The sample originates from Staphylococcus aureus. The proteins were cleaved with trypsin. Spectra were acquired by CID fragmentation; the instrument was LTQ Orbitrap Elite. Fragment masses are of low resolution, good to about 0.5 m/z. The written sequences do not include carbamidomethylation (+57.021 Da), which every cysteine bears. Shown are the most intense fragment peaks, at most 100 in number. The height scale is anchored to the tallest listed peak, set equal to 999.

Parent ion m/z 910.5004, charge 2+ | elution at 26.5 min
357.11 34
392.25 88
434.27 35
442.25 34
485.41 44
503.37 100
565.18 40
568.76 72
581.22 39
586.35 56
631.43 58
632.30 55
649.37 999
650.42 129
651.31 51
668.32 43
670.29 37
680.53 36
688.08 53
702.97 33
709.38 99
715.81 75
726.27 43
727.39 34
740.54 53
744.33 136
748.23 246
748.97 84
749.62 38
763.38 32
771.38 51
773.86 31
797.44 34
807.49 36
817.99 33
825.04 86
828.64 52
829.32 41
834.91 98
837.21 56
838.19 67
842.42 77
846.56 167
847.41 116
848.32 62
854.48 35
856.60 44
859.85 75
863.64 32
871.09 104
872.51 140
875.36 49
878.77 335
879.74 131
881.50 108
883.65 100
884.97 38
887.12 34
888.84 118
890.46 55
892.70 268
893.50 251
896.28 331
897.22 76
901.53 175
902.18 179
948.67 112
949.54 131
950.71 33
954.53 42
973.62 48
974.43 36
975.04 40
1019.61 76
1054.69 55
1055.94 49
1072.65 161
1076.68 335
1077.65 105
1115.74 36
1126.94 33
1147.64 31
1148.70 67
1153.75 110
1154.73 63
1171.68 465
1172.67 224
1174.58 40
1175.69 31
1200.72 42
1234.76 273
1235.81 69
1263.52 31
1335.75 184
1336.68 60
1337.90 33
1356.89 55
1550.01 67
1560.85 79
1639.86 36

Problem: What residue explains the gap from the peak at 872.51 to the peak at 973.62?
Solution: Gap of 101.11 observed, consistent with residue mass 101.05 for threonine (T).

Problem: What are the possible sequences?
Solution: AKATLTSAGATVVPSGFNK
Match confidence: very strong

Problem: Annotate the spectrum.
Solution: y6 at 649.37 | y7 at 748.23 | y9 at 948.67 | y10 at 1019.61 | y11 at 1076.68 | y12 at 1147.64 | y13 at 1234.76 | y14 at 1335.75 | b5 at 485.41 | b6 at 586.35 | b8 at 744.33 | b10 at 872.51 | b11 at 973.62 | b12 at 1072.65 | b13 at 1171.68 | y6-H2O at 631.43 | b10-H2O at 854.48 | b12-H2O at 1054.69 | b13-H2O at 1153.75 | parent-H2O++ at 901.53 | y6 13C at 650.42 | b11 13C at 974.43 | y11 13C at 1077.65 | b13 13C at 1172.67 | y13 13C at 1235.81 | y14 13C at 1336.68

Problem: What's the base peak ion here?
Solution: The peak at m/z 649.37 comes from y6, that is, the last 6 residues (PSGFNK), charge 1+.

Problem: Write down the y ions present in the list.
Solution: y6, y7, y9, y10, y11, y12, y13 and y14.

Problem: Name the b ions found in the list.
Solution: b5, b6, b8, b10, b11, b12 and b13.